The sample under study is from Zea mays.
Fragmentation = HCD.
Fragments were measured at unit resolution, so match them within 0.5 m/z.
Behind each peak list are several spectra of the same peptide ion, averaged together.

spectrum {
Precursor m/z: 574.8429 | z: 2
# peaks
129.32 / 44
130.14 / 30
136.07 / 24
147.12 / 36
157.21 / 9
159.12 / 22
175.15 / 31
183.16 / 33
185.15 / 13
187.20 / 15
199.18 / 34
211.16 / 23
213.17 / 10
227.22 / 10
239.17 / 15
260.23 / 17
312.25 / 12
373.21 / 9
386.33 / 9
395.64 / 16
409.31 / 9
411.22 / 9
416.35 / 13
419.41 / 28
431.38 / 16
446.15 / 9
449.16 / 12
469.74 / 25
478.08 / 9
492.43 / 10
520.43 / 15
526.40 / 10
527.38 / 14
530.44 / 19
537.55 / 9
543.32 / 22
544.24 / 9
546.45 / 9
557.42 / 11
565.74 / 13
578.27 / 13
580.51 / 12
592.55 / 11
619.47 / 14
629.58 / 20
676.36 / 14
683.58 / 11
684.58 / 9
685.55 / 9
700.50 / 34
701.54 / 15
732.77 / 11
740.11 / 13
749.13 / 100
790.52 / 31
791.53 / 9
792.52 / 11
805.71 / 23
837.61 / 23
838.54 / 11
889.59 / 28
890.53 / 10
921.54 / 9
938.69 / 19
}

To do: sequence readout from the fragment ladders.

Precursor neutral mass is 1147.671 Da (m/z 574.8429, charge state 2+).

Reading from the C-terminal end, the y series starts at water plus a proton (19.018):
y1 147.12: +128.10 = K/Q
y2 260.23: +113.11 = L/I
y(n) 530.44: +270.21 = a gap consistent with N + R
y(n) 629.58: +99.14 = V
y(n) 700.50: +70.92 = A
y(n) 837.61: +137.11 = H
y(n) 938.69: +101.08 = T
Remainder from the last y ion to MH+: 209.99 = a gap consistent with L/I + P

b ladder, read from the N-terminal end, beginning with a proton (1.007):
b2 211.16: +210.15 = a gap consistent with L/I + P
b3 312.25: +101.09 = T
b5 520.43: +208.18 = a gap consistent with A + H
b6 619.47: +99.04 = V
b8 790.52: +171.05 = a gap consistent with G + N
b9 889.59: +99.07 = V
Remaining mass between the last b ion and MH+ - H2O: 241.08 = a gap consistent with K/Q + L/I

These steps get as far as [210.15 Da]THAV[171.05 Da]VL(K/Q), leaving the gaps open. L is written for L/I.

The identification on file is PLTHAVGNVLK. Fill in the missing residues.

PL accounts for the 210.15 gap (calc. 210.137).
GN accounts for the 171.05 gap (calc. 171.064).
The peptide's calculated mass is 1147.671 Da.

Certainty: secure
Identified fragments:
y1-H2O	129.32
y1	147.12
a2	183.16
b2	211.16
y2	260.23
b3	312.25
y8(2+)	419.41
b4-H2O	431.38
b5	520.43
y10(2+)	526.40
y5	530.44
b6	619.47
y6	629.58
y7	700.50
y7 M+1	701.54
b8	790.52
b8 M+1	791.53
y8	837.61
y8 M+1	838.54
b9	889.59
b9 M+1	890.53
y9	938.69